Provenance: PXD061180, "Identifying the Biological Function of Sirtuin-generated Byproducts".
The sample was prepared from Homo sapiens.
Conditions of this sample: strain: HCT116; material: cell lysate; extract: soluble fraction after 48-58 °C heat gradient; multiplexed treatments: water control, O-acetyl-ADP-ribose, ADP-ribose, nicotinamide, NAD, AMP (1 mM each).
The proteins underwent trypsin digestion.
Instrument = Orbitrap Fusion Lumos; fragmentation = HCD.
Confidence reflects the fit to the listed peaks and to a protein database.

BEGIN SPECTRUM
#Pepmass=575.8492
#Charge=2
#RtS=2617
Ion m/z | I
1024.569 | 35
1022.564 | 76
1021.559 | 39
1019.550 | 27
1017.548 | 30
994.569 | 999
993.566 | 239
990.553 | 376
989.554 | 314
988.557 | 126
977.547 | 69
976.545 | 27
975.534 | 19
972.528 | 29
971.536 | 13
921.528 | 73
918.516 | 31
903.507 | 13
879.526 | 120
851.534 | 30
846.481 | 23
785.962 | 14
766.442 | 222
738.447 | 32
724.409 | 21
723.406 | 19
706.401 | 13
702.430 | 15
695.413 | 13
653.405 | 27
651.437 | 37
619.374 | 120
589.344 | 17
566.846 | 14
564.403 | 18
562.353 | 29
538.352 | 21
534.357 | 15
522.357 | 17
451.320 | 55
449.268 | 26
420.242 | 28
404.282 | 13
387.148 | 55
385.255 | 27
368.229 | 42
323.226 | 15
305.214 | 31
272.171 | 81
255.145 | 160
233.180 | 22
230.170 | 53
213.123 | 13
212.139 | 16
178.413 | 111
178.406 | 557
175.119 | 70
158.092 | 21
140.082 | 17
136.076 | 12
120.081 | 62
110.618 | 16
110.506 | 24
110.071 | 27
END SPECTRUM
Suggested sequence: (tmtpro)-GSLGFLPR
Conf.: 99%
Precursor mass error: +0.7 ppm
Explained intensity: 23%
Protein match: Large ribosomal subunit protein uL3 (RPL3, P39023)
Position in protein: 12-19
Organism: Homo sapiens
Neutral mass: 1149.684 Da
Termini: one end was not made by the enzyme
Interpreted peaks: [(120.081, "imm. F"), (158.092, "y1-NH3"), (175.119, "y1"), (255.145, "y2-NH3"), (272.171, "y2"), (305.214, "tag ion"), (368.229, "y3-NH3"), (385.255, "y3"), (449.268, "b2"), (534.357, "a3"), (562.353, "b3"), (566.846, "parent-H2O²⁺"), (589.344, "y5"), (619.374, "b4"), (702.430, "y6"), (738.447, "a5"), (766.442, "b5"), (851.534, "a6"), (879.526, "b6")]